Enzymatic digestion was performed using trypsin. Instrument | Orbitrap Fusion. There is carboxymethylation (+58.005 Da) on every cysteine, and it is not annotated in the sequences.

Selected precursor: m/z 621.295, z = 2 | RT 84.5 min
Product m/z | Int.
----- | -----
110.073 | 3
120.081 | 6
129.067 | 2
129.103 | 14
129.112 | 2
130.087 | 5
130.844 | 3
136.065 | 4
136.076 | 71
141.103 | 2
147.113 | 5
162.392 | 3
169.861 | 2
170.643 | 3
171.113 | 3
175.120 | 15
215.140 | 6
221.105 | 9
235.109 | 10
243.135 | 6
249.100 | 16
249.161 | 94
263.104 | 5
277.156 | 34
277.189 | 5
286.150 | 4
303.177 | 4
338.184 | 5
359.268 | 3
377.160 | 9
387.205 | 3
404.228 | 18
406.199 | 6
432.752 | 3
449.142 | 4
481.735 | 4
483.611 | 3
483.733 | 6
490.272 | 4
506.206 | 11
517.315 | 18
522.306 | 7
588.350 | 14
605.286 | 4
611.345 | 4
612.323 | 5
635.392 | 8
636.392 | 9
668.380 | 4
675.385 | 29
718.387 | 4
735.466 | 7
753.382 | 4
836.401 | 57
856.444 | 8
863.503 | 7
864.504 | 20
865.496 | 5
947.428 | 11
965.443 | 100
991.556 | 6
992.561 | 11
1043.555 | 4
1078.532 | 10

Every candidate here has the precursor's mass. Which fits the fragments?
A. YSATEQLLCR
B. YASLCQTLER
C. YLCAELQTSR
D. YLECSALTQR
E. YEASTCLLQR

The answer is D. Matched fragment ions of the b and y series: 2 for A, 3 for B, 4 for C, 11 for D and 3 for E.

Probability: 99%
Fragment annotation: y1 +R = 175.12; y2 +Q = 303.18; y3 +T = 404.23; y4 +L = 517.32; y5 +A = 588.35; y6 +S = 675.39; y7 +C = 836.40; y8 +E = 965.44; y9 +L = 1078.53; b2 +YL = 277.16; b3 +E = 406.20; y2-NH3 = 286.15; y3-NH3 = 387.21; y8-H2O = 947.43; a2 = 249.16; internal LT = 215.14; internal LE = 243.14; immonium Y = 136.08